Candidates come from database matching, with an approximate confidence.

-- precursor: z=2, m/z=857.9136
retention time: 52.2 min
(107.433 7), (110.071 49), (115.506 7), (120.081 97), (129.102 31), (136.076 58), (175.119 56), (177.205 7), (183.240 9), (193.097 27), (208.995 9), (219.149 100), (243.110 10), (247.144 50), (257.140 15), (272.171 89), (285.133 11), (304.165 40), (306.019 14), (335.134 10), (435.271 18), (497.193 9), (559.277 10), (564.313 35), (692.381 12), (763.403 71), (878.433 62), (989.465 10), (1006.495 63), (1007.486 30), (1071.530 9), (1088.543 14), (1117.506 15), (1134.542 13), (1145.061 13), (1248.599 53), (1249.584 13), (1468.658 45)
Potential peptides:
#1 FVGYNQQDAQEFLR (prob. 99%)
Molecular formula: C77H111N21O24
Calculated monoisotopic mass: 1713.8111 Da
Mass error: +0.9 ppm
Intensity explained: 69%
Order not shown by the fragments: F1-V2, F12-L13
Peak assignments:
(107.433 7) <unknown>, (110.071 49) <unknown>, (115.506 7) <unknown>, (120.081 97) <immonium F>, (129.102 31) <unknown>, (136.076 58) <immonium Y>, (175.119 56) <y1>, (177.205 7) <unknown>, (183.240 9) <unknown>, (193.097 27) <unknown>, (208.995 9) <unknown>, (219.149 100) <a2>, (243.110 10) <int NQ>, (247.144 50) <b2>, (257.140 15) <unknown>, (272.171 89) <unknown>, (285.133 11) <unknown>, (304.165 40) <b3>, (306.019 14) <unknown>, (335.134 10) <int GYN>, (435.271 18) <y3>, (497.193 9) <unknown>, (559.277 10) <y9-17(2+)>, (564.313 35) <y4>, (692.381 12) <y5>, (763.403 71) <y6>, (878.433 62) <y7>, (989.465 10) <y8-17>, (1006.495 63) <y8>, (1007.486 30) <unknown>, (1071.530 9) <unknown>, (1088.543 14) <unknown>, (1117.506 15) <y9-17>, (1134.542 13) <y9>, (1145.061 13) <unknown>, (1248.599 53) <y10>, (1249.584 13) <unknown>, (1468.658 45) <y12>

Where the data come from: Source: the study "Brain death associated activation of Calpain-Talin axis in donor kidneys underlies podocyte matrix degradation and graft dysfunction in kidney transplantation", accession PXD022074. This one is from Homo sapiens. Protease for the digest: trypsin. Analysis was carried out on Q Exactive HF.